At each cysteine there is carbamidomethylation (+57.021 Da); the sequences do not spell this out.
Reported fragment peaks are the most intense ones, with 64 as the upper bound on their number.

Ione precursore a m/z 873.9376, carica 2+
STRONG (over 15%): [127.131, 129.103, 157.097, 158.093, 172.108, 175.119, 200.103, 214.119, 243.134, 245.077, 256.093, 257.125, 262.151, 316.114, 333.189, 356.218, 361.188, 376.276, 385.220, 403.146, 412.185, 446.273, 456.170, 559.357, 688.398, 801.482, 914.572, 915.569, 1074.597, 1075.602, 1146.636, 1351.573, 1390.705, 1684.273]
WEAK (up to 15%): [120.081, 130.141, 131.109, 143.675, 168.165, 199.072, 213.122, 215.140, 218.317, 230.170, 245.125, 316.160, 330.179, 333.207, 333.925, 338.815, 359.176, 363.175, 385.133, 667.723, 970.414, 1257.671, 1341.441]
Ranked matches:
  GVGTDENCLIEILASR: uncertain, 60%
  [+43.0058]-GVGTDEACLIEILASR: outside chance, 30%
Another sequence also explains some of the peaks.
Peak annotations, assuming the first: 129.103 -> a2 | 157.097 -> b2 | 158.093 -> y1-NH3 | 175.119 -> y1 | 214.119 -> b3 | 215.140 -> int IE-CO | 243.134 -> int IE | 245.077 -> int DE | 245.125 -> y2-NH3 | 262.151 -> y2 | 316.160 -> y3-NH3 | 333.189 -> y3 | 356.218 -> int LIE | 403.146 -> int GTDE | 412.185 -> b5-H2O | 446.273 -> y4 | 559.357 -> y5 | 688.398 -> y6 | 801.482 -> y7 | 914.572 -> y8 | 1074.597 -> y9

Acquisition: Sample organism: Homo sapiens. Human lung cancer cell line U1810 was transfected with a miR-372-3p mimic (AAGUGC seed motif) or a control siRNA, in biological triplicate. Proteome changes were measured by TMT-10plex labelling with HiRIEF fractionation to find targets of AAGUGC-microRNAs. Recorded for this sample: strain: U1810; material: lung cancer cell line cells; time: 32 h after transfection; method: TMT-10plex, HiRIEF, Q Exactive. Peptides were produced with trypsin as the protease. Precursors were fragmented using HCD.